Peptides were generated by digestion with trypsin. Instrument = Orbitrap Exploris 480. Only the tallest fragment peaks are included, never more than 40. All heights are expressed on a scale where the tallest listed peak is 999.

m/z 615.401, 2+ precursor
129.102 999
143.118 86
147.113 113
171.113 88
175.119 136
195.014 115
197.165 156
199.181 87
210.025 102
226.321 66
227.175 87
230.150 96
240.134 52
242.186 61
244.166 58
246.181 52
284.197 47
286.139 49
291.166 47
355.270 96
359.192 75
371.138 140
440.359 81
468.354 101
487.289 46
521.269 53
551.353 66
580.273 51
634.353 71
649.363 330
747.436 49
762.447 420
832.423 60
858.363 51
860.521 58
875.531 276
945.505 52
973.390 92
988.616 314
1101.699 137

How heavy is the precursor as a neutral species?
Using (m/z − 1.00728) × 2, the mass is 1228.787 Da.

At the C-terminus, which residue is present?
That is lysine (K).

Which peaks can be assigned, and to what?
147.113 [y1 +K], 649.363 [y6], 762.447 [y7 +I], 875.531 [y8 +I], 988.616 [y9 +L], 1101.699 [y10 +L], 551.353 [y10^2], 242.186 [b2 +KL], 355.270 [b3 +L], 468.354 [b4 +I], 129.102 [y1-H2O], 440.359 [a4], 284.197 [internal IIG]

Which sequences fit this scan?
KLLIIGTTSRK 0.99